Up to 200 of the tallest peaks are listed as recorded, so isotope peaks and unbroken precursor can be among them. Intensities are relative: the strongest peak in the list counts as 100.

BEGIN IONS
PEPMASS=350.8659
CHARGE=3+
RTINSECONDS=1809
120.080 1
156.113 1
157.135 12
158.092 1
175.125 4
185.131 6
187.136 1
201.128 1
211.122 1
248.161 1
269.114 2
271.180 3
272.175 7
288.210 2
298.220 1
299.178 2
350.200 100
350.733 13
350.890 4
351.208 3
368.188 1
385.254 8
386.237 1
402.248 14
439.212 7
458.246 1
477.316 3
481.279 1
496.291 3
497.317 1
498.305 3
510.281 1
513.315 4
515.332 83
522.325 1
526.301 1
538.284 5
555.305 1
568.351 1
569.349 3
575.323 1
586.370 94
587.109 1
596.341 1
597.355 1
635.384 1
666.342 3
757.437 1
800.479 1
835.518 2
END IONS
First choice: HMLGVQIPR [0.90]
Modified residues: none
Calculated monoisotopic mass: 1049.5804 Da
Error: -4.3 ppm
Share of listed intensity explained: 9%
Observed mass: 1049.576 Da
Ions assigned:
y2: 272.175
y3: 385.254
y4: 513.315
b4: 439.212
b5: 538.284
b6: 666.342
y1-NH3: 158.092
y4-NH3: 496.291

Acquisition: For digestion, trypsin was used.